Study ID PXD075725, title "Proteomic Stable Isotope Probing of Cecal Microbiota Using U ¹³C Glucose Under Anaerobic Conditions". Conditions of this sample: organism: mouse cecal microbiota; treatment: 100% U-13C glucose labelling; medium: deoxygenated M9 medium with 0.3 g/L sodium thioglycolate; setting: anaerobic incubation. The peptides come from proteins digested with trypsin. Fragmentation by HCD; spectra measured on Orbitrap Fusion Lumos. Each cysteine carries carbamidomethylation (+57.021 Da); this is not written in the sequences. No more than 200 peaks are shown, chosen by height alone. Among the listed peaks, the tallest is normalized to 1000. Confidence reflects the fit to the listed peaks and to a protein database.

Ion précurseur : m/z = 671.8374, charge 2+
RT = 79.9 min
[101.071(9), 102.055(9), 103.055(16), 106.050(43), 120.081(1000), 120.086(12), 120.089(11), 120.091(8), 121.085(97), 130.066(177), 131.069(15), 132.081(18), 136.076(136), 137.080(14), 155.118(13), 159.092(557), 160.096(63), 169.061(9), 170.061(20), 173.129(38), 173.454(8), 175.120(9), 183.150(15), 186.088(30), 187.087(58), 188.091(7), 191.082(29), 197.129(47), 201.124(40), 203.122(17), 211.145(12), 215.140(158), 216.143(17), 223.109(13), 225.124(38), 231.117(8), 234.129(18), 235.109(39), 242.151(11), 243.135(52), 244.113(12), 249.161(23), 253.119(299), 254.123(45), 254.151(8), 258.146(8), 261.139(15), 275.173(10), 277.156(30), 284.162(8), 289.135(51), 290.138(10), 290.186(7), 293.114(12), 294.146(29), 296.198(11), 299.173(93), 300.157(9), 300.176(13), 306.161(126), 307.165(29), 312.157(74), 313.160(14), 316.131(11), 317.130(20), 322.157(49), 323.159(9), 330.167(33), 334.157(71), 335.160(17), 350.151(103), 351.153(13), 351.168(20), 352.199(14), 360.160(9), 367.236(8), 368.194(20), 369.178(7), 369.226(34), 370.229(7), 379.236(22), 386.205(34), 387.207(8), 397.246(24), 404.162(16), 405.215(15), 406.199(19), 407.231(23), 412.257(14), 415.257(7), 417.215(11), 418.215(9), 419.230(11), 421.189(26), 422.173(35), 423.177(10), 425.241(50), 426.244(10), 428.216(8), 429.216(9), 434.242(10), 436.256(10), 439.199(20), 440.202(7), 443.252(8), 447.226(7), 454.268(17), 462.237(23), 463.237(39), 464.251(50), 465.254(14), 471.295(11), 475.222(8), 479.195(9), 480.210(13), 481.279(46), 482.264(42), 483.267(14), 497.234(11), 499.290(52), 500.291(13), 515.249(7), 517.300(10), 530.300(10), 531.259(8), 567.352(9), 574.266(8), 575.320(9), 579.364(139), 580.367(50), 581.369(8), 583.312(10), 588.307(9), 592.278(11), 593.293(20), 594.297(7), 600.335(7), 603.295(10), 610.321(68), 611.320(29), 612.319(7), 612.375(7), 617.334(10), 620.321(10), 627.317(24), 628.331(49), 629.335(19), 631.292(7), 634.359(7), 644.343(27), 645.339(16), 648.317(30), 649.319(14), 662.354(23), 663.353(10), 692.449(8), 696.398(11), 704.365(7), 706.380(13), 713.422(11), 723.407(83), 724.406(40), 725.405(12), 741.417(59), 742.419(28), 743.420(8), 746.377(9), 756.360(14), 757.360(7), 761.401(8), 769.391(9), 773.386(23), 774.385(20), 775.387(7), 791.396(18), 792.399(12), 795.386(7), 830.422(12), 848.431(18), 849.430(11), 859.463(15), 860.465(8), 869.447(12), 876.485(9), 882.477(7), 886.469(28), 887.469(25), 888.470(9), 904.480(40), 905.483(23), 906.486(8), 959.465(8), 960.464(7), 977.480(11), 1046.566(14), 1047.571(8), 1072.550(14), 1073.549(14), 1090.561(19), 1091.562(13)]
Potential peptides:
1. ELSLGQLYWFS	near certain, 99%
Mods: none
Chemical formula: C65H91N13O18
Matched intensity: 65%
Bonds covered: 8 of 10
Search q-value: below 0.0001
Neutral mass: 1341.660 Da
Order taken from the database: E1-L2, G5-Q6
Fragment annotation:
ion	m/z
y1+	106.050
y2+	253.119
y3+	439.199
b2+	243.135
b3+	330.167
b4+	443.252
b6+	628.331
b7+	741.417
b8+	904.480
b9+	1090.561
y2-H2O+	235.109
y3-H2O+	421.189
b2-H2O+	225.124
b3-H2O+	312.157
b4-H2O+	425.241
b5-H2O+	482.264
b6-H2O+	610.321
b7-H2O+	723.407
b8-H2O+	886.469
b9-H2O+	1072.550
a1+	102.055
a2+	215.140
a4+	415.257
a6+	600.335
a7+	713.422
a8+	876.485
internal LS-CO	173.129
internal GQ	186.088
internal LS	201.124
internal QL	242.151
internal LY-CO	249.161
internal SLG	258.146
internal LY	277.156
internal LGQ	299.173
internal WF-CO	306.161
internal YW-CO	322.157
internal WF	334.157
internal YW	350.151
internal SLGQ	386.205
internal QLY	405.215
internal LGQL	412.257
internal GQLY	462.237
internal LYW	463.237
immonium Q	101.071
immonium F	120.081
immonium Y	136.076
immonium W	159.092
immonium Y 13C	137.080
immonium W 13C	160.096
a2+ 13C	216.143
y2+ 13C	254.123
internal LGQ 13C	300.176
internal WF-CO 13C	307.165
b3-H2O+ 13C	313.160
internal YW-CO 13C	323.159
internal WF 13C	335.160
internal YW 13C	351.153
internal SLGQ 13C	387.207
b4-H2O+ 13C	426.244
y3+ 13C	440.202
b5-H2O+ 13C	483.267
b6-H2O+ 13C	611.320
b6-H2O+ 13C2	612.319
b6+ 13C	629.335
b7-H2O+ 13C	724.406
b7-H2O+ 13C2	725.405
b7+ 13C	742.419
b7+ 13C2	743.420
b8-H2O+ 13C	887.469
b8-H2O+ 13C2	888.470
b8+ 13C	905.483
b8+ 13C2	906.486
b9-H2O+ 13C	1073.549
b9+ 13C	1091.562